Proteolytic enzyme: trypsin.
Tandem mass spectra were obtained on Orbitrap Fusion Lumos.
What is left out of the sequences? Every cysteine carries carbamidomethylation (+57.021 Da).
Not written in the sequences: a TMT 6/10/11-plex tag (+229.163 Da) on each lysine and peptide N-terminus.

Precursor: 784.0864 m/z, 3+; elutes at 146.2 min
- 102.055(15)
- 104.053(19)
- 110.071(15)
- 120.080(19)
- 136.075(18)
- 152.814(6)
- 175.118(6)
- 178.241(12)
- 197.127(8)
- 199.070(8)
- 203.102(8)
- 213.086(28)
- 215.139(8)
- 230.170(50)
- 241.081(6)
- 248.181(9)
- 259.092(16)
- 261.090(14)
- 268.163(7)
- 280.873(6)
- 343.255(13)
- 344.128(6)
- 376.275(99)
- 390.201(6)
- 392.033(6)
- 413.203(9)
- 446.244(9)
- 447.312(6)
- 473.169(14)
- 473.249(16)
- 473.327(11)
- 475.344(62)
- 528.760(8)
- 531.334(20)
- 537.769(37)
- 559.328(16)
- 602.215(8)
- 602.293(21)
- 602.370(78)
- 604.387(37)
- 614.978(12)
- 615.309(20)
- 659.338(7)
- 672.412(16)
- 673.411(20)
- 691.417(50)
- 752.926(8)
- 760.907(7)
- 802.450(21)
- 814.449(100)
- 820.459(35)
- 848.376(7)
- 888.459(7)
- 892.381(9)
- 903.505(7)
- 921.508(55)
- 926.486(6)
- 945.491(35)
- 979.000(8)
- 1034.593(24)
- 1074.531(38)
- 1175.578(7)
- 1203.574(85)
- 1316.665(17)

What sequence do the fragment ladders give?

Neutral precursor mass: 2349.237 Da, from m/z 784.0864 at charge 3+.

The y ladder begins at 19.018 (water plus a proton) and is read from the C-terminus:
y1 376.275: +357.257 = K(+229.16)
y2 475.344: +99.069 = V
y3 604.387: +129.043 = E
y4 691.417: +87.030 = S
y5 820.459: +129.042 = E
y6 921.508: +101.049 = T
y7 1034.593: +113.085 = L/I
Mass difference, last y ion to MH+: 1315.65 = a gap, not read here

b series | from N-terminus | start H+ (1.007):
b1 343.255: +342.248 = L/I with the terminal +229.16
b3 531.334: +188.079 = a gap that may be G + M, or S + T (this step gives no order)
b4 602.370: +71.036 = A
b6 814.449: +212.079 = a gap that may be D + P (this step gives no order)
b7 945.491: +131.042 = M
b8 1074.531: +129.040 = E
b9 1203.574: +129.043 = E
b10 1316.665: +113.091 = L/I

These singly charged ions give only part of the sequence: L{188.079}A{212.079}MEELLTESEVK. L stands for leucine or isoleucine, which have the same mass.

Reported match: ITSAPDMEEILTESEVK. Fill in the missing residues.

Gap 188.079 -> TS (188.080)
Gap 212.079 -> PD (212.080)
Whole peptide: calculated 2349.239 Da, measured 2349.237.

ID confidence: almost certain, 99%
Ions assigned: y1 (376.275), y2 (475.344), y3 (604.387), y4 (691.417), y5 (820.459), y6 (921.508), y7 (1034.593), b1 (343.255), b3 (531.334), b4 (602.370), b6 (814.449), b7 (945.491), b8 (1074.531), b9 (1203.574), b10 (1316.665), y4-H2O (673.411), y5-H2O (802.450), y6-H2O (903.505), a9 (1175.578), internal LT-H2O (197.127), internal PD (213.086), internal LT (215.139), internal EE-H2O (241.081), internal EE (259.092), internal ME (261.090), internal PDM (344.128), internal PDME (473.169), internal PDMEE (602.215), Imm-E (102.055), Imm-M (104.053), tag ion (230.170)